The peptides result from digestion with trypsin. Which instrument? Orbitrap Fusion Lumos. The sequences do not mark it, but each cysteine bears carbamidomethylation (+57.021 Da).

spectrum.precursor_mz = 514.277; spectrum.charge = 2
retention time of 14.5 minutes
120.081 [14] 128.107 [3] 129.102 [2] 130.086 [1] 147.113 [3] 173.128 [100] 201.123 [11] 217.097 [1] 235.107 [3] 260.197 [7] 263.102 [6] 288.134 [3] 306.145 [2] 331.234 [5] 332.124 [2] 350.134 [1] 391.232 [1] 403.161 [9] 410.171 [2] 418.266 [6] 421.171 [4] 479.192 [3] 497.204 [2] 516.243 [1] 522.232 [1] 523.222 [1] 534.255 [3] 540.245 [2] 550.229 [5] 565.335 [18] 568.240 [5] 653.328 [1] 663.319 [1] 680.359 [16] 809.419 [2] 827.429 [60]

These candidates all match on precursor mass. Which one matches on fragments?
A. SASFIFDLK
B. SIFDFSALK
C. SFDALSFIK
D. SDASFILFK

Choose B, SIFDFSALK. Matching the b and y ions to the spectrum gives 3 for A, 8 for B, 6 for C and 1 for D.

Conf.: 0.99
Annotated peaks: 120.081: imm F, 129.102: y1-H2O+, 130.086: y1-NH3+, 147.113: y1+, 173.128: a2+, 201.123: b2+, 217.097: internal FS-H2O, 235.107: internal FS, 260.197: y2+, 263.102: internal FD, 288.134: internal FSA-H2O, 306.145: internal FSA, 331.234: y3+, 332.124: internal DFS-H2O, 350.134: internal DFS, 410.171: internal FDF, 418.266: y4+, 421.171: internal DFSA, 497.204: internal FDFS, 565.335: y5+, 680.359: y6+, 809.419: y7-H2O+, 827.429: y7+